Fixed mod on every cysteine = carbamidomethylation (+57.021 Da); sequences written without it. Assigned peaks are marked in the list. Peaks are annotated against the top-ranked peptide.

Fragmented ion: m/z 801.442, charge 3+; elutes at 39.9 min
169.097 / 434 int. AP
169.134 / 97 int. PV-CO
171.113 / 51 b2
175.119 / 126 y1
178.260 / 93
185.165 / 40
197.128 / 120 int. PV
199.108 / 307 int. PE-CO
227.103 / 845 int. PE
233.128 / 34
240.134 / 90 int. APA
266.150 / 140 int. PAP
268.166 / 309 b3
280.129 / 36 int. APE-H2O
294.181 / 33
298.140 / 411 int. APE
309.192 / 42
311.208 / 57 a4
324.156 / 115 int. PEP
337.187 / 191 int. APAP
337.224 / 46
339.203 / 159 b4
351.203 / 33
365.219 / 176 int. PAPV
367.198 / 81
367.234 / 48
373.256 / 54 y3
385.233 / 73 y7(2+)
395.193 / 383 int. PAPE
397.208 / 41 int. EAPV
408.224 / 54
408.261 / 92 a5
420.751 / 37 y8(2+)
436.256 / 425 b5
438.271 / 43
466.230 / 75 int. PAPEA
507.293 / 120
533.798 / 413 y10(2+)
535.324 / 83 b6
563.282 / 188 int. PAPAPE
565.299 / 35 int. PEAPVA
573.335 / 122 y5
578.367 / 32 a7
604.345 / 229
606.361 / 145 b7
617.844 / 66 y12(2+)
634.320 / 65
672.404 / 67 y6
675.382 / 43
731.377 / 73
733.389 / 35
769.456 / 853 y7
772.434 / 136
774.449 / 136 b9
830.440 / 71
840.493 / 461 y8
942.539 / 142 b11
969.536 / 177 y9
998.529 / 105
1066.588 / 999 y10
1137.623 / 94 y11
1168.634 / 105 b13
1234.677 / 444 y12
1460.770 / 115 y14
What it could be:
  VAPAPVAPAPAPEPAPEAPVAEVVR - firm
Formula: C110H176N28O32
Theoretical neutral mass: 2401.3005 Da
Backbone bonds with an ion: 18 of 24
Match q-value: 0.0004
Stretches of unproven order: V1-A2, P8-A9, P10-A11, P12-E13, A21-E22

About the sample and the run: Digestion: trypsin. Instrument = Orbitrap Fusion Lumos; fragmentation = HCD.